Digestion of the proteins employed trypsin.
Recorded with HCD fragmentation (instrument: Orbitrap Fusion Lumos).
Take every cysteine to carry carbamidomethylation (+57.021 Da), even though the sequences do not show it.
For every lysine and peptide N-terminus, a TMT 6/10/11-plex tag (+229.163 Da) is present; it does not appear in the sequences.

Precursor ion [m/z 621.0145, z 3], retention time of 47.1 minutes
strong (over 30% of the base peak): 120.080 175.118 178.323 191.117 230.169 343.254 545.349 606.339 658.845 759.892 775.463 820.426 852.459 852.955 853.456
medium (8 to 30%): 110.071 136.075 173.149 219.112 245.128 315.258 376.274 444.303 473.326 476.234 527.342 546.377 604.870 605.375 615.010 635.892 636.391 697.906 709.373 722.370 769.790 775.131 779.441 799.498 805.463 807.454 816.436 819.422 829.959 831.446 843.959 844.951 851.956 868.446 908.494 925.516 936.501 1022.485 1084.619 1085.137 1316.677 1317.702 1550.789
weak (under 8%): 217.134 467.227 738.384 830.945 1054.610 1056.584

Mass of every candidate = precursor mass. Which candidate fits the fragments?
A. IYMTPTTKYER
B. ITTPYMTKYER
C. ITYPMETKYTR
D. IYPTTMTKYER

Answer: B (ITTPYMTKYER). The counts of b and y ions that match are 9 for A, 15 for B, 6 for C and 11 for D.

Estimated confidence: 0.99
Ion assignments: cleaved tag (230.169), y10^2 (759.892), y1 (175.118), y8^2 (658.845), b3 (545.349), b1 (343.254), y8 (1316.677), b10^2 (843.959), b5 (805.463), a1 (315.258), b8^2 (697.906), p-18^3 (615.010), y9^2 (709.373), immonium Y (136.075), y5-17 (908.494), y4-17 (807.454), b2 (444.303), b6 (936.501), b9^2 (779.441), y5 (925.516), b3-18 (527.342), y3 (467.227)